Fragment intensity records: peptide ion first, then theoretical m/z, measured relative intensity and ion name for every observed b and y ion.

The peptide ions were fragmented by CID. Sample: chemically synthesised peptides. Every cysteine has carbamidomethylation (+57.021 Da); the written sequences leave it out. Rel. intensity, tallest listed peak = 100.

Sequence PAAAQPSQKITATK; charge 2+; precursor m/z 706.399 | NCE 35
```
m/z = 240.13, int = 11, ann = b3
m/z = 248.16, int = 3, ann = y2
m/z = 311.17, int = 10, ann = b4
m/z = 319.20, int = 2, ann = y3
m/z = 395.25, int = 1, ann = y7++
m/z = 420.25, int = 7, ann = y4
m/z = 439.23, int = 22, ann = b5
m/z = 440.24, int = 4, ann = b9++
m/z = 487.29, int = 3, ann = y9++
m/z = 496.78, int = 1, ann = b10++
m/z = 533.33, int = 5, ann = y5
m/z = 536.28, int = 2, ann = b6
m/z = 547.30, int = 1, ann = b11++
m/z = 551.32, int = 1, ann = y10++
m/z = 582.82, int = 1, ann = b12++
m/z = 586.84, int = 5, ann = y11++
m/z = 622.35, int = 23, ann = y12++
m/z = 633.35, int = 3, ann = b13++
m/z = 657.87, int = 4, ann = y13++
m/z = 661.42, int = 4, ann = y6
m/z = 751.37, int = 2, ann = b8
m/z = 789.48, int = 1, ann = y7
m/z = 876.51, int = 3, ann = y8
m/z = 879.47, int = 3, ann = b9
m/z = 973.57, int = 100, ann = y9
m/z = 992.55, int = 6, ann = b10
m/z = 1093.60, int = 4, ann = b11
m/z = 1101.63, int = 9, ann = y10
m/z = 1164.64, int = 6, ann = b12
m/z = 1172.66, int = 5, ann = y11
m/z = 1243.70, int = 2, ann = y12
m/z = 1265.68, int = 2, ann = b13
m/z = 1314.74, int = 1, ann = y13
```

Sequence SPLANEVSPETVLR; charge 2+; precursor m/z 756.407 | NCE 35
```
m/z = 288.20, int = 3, ann = y2
m/z = 298.18, int = 6, ann = b3
m/z = 369.21, int = 9, ann = b4
m/z = 387.27, int = 2, ann = y3
m/z = 401.23, int = 1, ann = y7++
m/z = 450.76, int = 1, ann = y8++
m/z = 483.26, int = 6, ann = b5
m/z = 488.32, int = 5, ann = y4
m/z = 515.28, int = 1, ann = y9++
m/z = 572.30, int = 1, ann = y10++
m/z = 607.82, int = 1, ann = y11++
m/z = 612.30, int = 22, ann = b6
m/z = 617.36, int = 2, ann = y5
m/z = 664.36, int = 5, ann = y12++
m/z = 711.37, int = 22, ann = b7
m/z = 712.89, int = 10, ann = y13++
m/z = 714.41, int = 55, ann = y6
m/z = 798.40, int = 8, ann = b8
m/z = 801.45, int = 100, ann = y7
m/z = 895.45, int = 1, ann = b9
m/z = 900.51, int = 61, ann = y8
m/z = 1024.49, int = 2, ann = b10
m/z = 1029.56, int = 20, ann = y9
m/z = 1125.54, int = 2, ann = b11
m/z = 1143.60, int = 39, ann = y10
m/z = 1214.64, int = 19, ann = y11
m/z = 1224.61, int = 3, ann = b12
m/z = 1327.72, int = 3, ann = y12
m/z = 1337.69, int = 3, ann = b13
m/z = 1424.77, int = 1, ann = y13
```

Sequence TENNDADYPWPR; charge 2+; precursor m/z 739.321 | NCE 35
```
m/z = 231.10, int = 4, ann = b2
m/z = 272.17, int = 20, ann = y2
m/z = 345.14, int = 2, ann = b3
m/z = 417.20, int = 1, ann = y6++
m/z = 458.25, int = 8, ann = y3
m/z = 459.18, int = 6, ann = b4
m/z = 510.23, int = 1, ann = y8++
m/z = 555.30, int = 100, ann = y4
m/z = 567.25, int = 1, ann = y9++
m/z = 574.21, int = 13, ann = b5
m/z = 624.28, int = 28, ann = y10++
m/z = 645.25, int = 4, ann = b6
m/z = 688.80, int = 3, ann = y11++
m/z = 718.37, int = 53, ann = y5
m/z = 760.27, int = 19, ann = b7
m/z = 833.39, int = 24, ann = y6
m/z = 904.43, int = 21, ann = y7
m/z = 923.34, int = 22, ann = b8
m/z = 1019.46, int = 13, ann = y8
m/z = 1020.39, int = 7, ann = b9
m/z = 1133.50, int = 9, ann = y9
m/z = 1206.47, int = 18, ann = b10
m/z = 1247.54, int = 18, ann = y10
m/z = 1303.52, int = 2, ann = b11
m/z = 1376.59, int = 1, ann = y11
```

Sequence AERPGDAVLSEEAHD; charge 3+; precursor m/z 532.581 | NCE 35
```
m/z = 179.10, int = 1, ann = b3++
m/z = 201.09, int = 2, ann = b2
m/z = 236.10, int = 1, ann = y4++
m/z = 256.13, int = 1, ann = b5++
m/z = 271.10, int = 4, ann = y2
m/z = 300.62, int = 1, ann = y5++
m/z = 342.14, int = 7, ann = y3
m/z = 344.13, int = 12, ann = y6++
m/z = 349.17, int = 5, ann = b7++
m/z = 357.19, int = 2, ann = b3
m/z = 398.70, int = 63, ann = b8++
m/z = 400.67, int = 44, ann = y7++
m/z = 450.21, int = 5, ann = y8++
m/z = 454.24, int = 4, ann = b4
m/z = 455.24, int = 100, ann = b9++
m/z = 471.18, int = 14, ann = y4
m/z = 485.73, int = 3, ann = y9++
m/z = 498.76, int = 25, ann = b10++
m/z = 511.26, int = 12, ann = b5
m/z = 543.24, int = 1, ann = y10++
m/z = 563.28, int = 12, ann = b11++
m/z = 571.75, int = 1, ann = y11++
m/z = 600.23, int = 21, ann = y5
m/z = 620.28, int = 3, ann = y12++
m/z = 626.29, int = 4, ann = b6
m/z = 627.80, int = 10, ann = b12++
m/z = 663.32, int = 13, ann = b13++
m/z = 687.26, int = 62, ann = y6
m/z = 697.33, int = 14, ann = b7
m/z = 698.33, int = 7, ann = y13++
m/z = 731.85, int = 15, ann = b14++
m/z = 796.39, int = 31, ann = b8
m/z = 800.34, int = 26, ann = y7
m/z = 899.41, int = 1, ann = y8
m/z = 909.48, int = 5, ann = b9
m/z = 970.45, int = 1, ann = y9
m/z = 996.51, int = 1, ann = b10
m/z = 1125.55, int = 1, ann = b11
m/z = 1142.50, int = 1, ann = y11
```

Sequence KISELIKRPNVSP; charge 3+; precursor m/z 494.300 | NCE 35
```
m/z = 165.11, int = 1, ann = b3++
m/z = 203.10, int = 7, ann = y2
m/z = 242.19, int = 1, ann = b2
m/z = 286.18, int = 1, ann = b5++
m/z = 302.17, int = 1, ann = y3
m/z = 329.22, int = 1, ann = b3
m/z = 335.19, int = 1, ann = y6++
m/z = 399.24, int = 3, ann = y7++
m/z = 416.21, int = 1, ann = y4
m/z = 458.26, int = 4, ann = b4
m/z = 484.82, int = 9, ann = b8++
m/z = 512.32, int = 7, ann = y9++
m/z = 513.27, int = 2, ann = y5
m/z = 533.34, int = 1, ann = b9++
m/z = 571.34, int = 6, ann = b5
m/z = 576.84, int = 1, ann = y10++
m/z = 590.36, int = 2, ann = b10++
m/z = 620.36, int = 18, ann = y11++
m/z = 639.90, int = 20, ann = b11++
m/z = 669.37, int = 4, ann = y6
m/z = 676.90, int = 30, ann = y12++
m/z = 683.41, int = 100, ann = b12++
m/z = 797.46, int = 2, ann = y7
m/z = 812.52, int = 1, ann = b7
m/z = 968.63, int = 1, ann = b8
m/z = 1023.63, int = 1, ann = y9
m/z = 1152.67, int = 1, ann = y10
m/z = 1239.71, int = 1, ann = y11
```

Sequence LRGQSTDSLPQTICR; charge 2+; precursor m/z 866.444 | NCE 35
```
m/z = 270.19, int = 2, ann = b2
m/z = 327.21, int = 2, ann = b3
m/z = 335.15, int = 2, ann = y2
m/z = 423.21, int = 1, ann = b8++
m/z = 444.24, int = 1, ann = y7++
m/z = 448.23, int = 2, ann = y3
m/z = 455.27, int = 1, ann = b4
m/z = 528.28, int = 1, ann = b10++
m/z = 542.30, int = 1, ann = b5
m/z = 545.27, int = 1, ann = y9++
m/z = 549.28, int = 3, ann = y4
m/z = 592.31, int = 1, ann = b11++
m/z = 595.80, int = 1, ann = y10++
m/z = 639.31, int = 1, ann = y11++
m/z = 642.83, int = 1, ann = b12++
m/z = 643.35, int = 2, ann = b6
m/z = 677.34, int = 1, ann = y5
m/z = 703.34, int = 1, ann = y12++
m/z = 758.38, int = 88, ann = b7
m/z = 774.39, int = 32, ann = y6
m/z = 779.39, int = 1, ann = b14++
m/z = 809.90, int = 2, ann = y14++
m/z = 845.41, int = 7, ann = b8
m/z = 887.48, int = 6, ann = y7
m/z = 958.50, int = 20, ann = b9
m/z = 974.51, int = 100, ann = y8
m/z = 1055.55, int = 1, ann = b10
m/z = 1089.54, int = 5, ann = y9
m/z = 1183.61, int = 4, ann = b11
m/z = 1190.58, int = 4, ann = y10
m/z = 1277.62, int = 5, ann = y11
m/z = 1284.65, int = 2, ann = b12
m/z = 1397.74, int = 3, ann = b13
m/z = 1405.67, int = 1, ann = y12
m/z = 1462.70, int = 14, ann = y13
m/z = 1557.77, int = 3, ann = b14
```

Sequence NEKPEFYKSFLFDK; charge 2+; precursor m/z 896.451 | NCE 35
```
m/z = 262.14, int = 1, ann = y2
m/z = 372.19, int = 3, ann = b3
m/z = 409.21, int = 5, ann = y3
m/z = 469.24, int = 1, ann = b4
m/z = 522.29, int = 4, ann = y4
m/z = 524.28, int = 1, ann = y8++
m/z = 562.27, int = 1, ann = b9++
m/z = 598.28, int = 3, ann = b5
m/z = 662.33, int = 1, ann = y10++
m/z = 669.36, int = 4, ann = y5
m/z = 692.35, int = 1, ann = b11++
m/z = 710.86, int = 12, ann = y11++
m/z = 745.35, int = 4, ann = b6
m/z = 756.39, int = 11, ann = y6
m/z = 765.89, int = 8, ann = b12++
m/z = 774.91, int = 50, ann = y12++
m/z = 823.40, int = 36, ann = b13++
m/z = 839.43, int = 5, ann = y13++
m/z = 884.49, int = 8, ann = y7
m/z = 908.41, int = 4, ann = b7
m/z = 1036.51, int = 6, ann = b8
m/z = 1047.55, int = 8, ann = y8
m/z = 1123.54, int = 1, ann = b9
m/z = 1194.62, int = 8, ann = y9
m/z = 1270.61, int = 3, ann = b10
m/z = 1323.66, int = 3, ann = y10
m/z = 1383.69, int = 7, ann = b11
m/z = 1420.71, int = 100, ann = y11
m/z = 1530.76, int = 5, ann = b12
m/z = 1548.81, int = 1, ann = y12
m/z = 1645.79, int = 3, ann = b13
```

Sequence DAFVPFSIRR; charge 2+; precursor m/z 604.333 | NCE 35
```
m/z = 175.12, int = 1, ann = y1
m/z = 187.07, int = 1, ann = b2
m/z = 331.22, int = 1, ann = y2
m/z = 334.14, int = 9, ann = b3
m/z = 339.71, int = 1, ann = y5++
m/z = 388.23, int = 14, ann = y6++
m/z = 433.21, int = 1, ann = b4
m/z = 437.77, int = 5, ann = y7++
m/z = 444.30, int = 1, ann = y3
m/z = 511.30, int = 5, ann = y8++
m/z = 517.28, int = 1, ann = b9++
m/z = 530.26, int = 1, ann = b5
m/z = 531.34, int = 4, ann = y4
m/z = 546.82, int = 100, ann = y9++
m/z = 677.33, int = 1, ann = b6
m/z = 678.40, int = 1, ann = y5
m/z = 764.36, int = 1, ann = b7
m/z = 775.46, int = 14, ann = y6
m/z = 874.53, int = 1, ann = y7
m/z = 877.45, int = 1, ann = b8
m/z = 1021.59, int = 1, ann = y8
m/z = 1033.55, int = 5, ann = b9
m/z = 1092.63, int = 1, ann = y9
```

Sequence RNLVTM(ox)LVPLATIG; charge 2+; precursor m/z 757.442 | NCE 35
```
m/z = 271.15, int = 1, ann = b2
m/z = 290.17, int = 2, ann = y3
m/z = 361.21, int = 1, ann = y4
m/z = 384.24, int = 1, ann = b3
m/z = 472.27, int = 2, ann = b8++
m/z = 474.29, int = 1, ann = y5
m/z = 483.30, int = 3, ann = b4
m/z = 520.80, int = 2, ann = b9++
m/z = 571.34, int = 56, ann = y6
m/z = 577.34, int = 3, ann = b10++
m/z = 584.35, int = 1, ann = b5
m/z = 612.86, int = 18, ann = b11++
m/z = 663.38, int = 29, ann = b12++
m/z = 670.41, int = 8, ann = y7
m/z = 719.93, int = 30, ann = b13++
m/z = 731.39, int = 1, ann = b6
m/z = 783.50, int = 1, ann = y8
m/z = 844.47, int = 4, ann = b7
m/z = 930.53, int = 1, ann = y9
m/z = 943.54, int = 100, ann = b8
m/z = 1031.58, int = 2, ann = y10
m/z = 1040.59, int = 2, ann = b9
m/z = 1130.65, int = 1, ann = y11
m/z = 1153.68, int = 6, ann = b10
m/z = 1224.71, int = 9, ann = b11
m/z = 1243.73, int = 1, ann = y12
m/z = 1325.76, int = 2, ann = b12
```

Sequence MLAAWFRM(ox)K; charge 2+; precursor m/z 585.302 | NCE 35
```
m/z = 245.13, int = 34, ann = b2
m/z = 294.15, int = 5, ann = y2
m/z = 299.16, int = 1, ann = y4++
m/z = 316.17, int = 51, ann = b3
m/z = 387.21, int = 17, ann = b4
m/z = 392.20, int = 12, ann = y5++
m/z = 427.72, int = 23, ann = y6++
m/z = 438.73, int = 1, ann = b7++
m/z = 450.25, int = 16, ann = y3
m/z = 463.24, int = 100, ann = y7++
m/z = 512.25, int = 2, ann = b8++
m/z = 519.78, int = 33, ann = y8++
m/z = 573.29, int = 11, ann = b5
m/z = 597.32, int = 41, ann = y4
m/z = 720.35, int = 13, ann = b6
m/z = 783.40, int = 73, ann = y5
m/z = 854.43, int = 42, ann = y6
m/z = 876.45, int = 12, ann = b7
m/z = 925.47, int = 63, ann = y7
m/z = 1023.49, int = 7, ann = b8
m/z = 1038.56, int = 5, ann = y8
```

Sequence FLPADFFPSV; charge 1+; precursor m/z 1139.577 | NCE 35
```
m/z = 358.21, int = 1, ann = b3
m/z = 429.25, int = 1, ann = b4
m/z = 449.24, int = 10, ann = y4
m/z = 544.28, int = 6, ann = b5
m/z = 596.31, int = 2, ann = y5
m/z = 691.34, int = 12, ann = b6
m/z = 711.33, int = 1, ann = y6
m/z = 782.37, int = 1, ann = y7
m/z = 838.41, int = 100, ann = b7
m/z = 879.42, int = 74, ann = y8
m/z = 935.47, int = 4, ann = b8
m/z = 992.51, int = 1, ann = y9
m/z = 1022.50, int = 9, ann = b9
```

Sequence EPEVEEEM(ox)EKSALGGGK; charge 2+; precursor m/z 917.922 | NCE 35
```
m/z = 261.16, int = 3, ann = y3
m/z = 318.18, int = 25, ann = y4
m/z = 356.15, int = 1, ann = b3
m/z = 359.22, int = 1, ann = y8++
m/z = 431.26, int = 18, ann = y5
m/z = 455.21, int = 4, ann = b4
m/z = 502.30, int = 16, ann = y6
m/z = 561.78, int = 7, ann = y11++
m/z = 584.26, int = 5, ann = b5
m/z = 589.33, int = 40, ann = y7
m/z = 626.30, int = 11, ann = y12++
m/z = 667.28, int = 1, ann = b11++
m/z = 690.82, int = 10, ann = y13++
m/z = 713.30, int = 7, ann = b6
m/z = 717.43, int = 27, ann = y8
m/z = 740.35, int = 41, ann = y14++
m/z = 759.34, int = 1, ann = b13++
m/z = 804.87, int = 33, ann = y15++
m/z = 842.34, int = 9, ann = b7
m/z = 844.87, int = 8, ann = b16++
m/z = 846.47, int = 16, ann = y9
m/z = 853.40, int = 100, ann = y16++
m/z = 989.38, int = 3, ann = b8
m/z = 993.50, int = 17, ann = y10
m/z = 1118.42, int = 6, ann = b9
m/z = 1122.55, int = 24, ann = y11
m/z = 1246.51, int = 6, ann = b10
m/z = 1251.59, int = 33, ann = y12
m/z = 1333.55, int = 2, ann = b11
m/z = 1380.63, int = 26, ann = y13
m/z = 1404.58, int = 8, ann = b12
m/z = 1479.70, int = 5, ann = y14
m/z = 1517.67, int = 10, ann = b13
m/z = 1574.69, int = 1, ann = b14
m/z = 1608.74, int = 2, ann = y15
m/z = 1631.71, int = 1, ann = b15
m/z = 1688.73, int = 4, ann = b16
```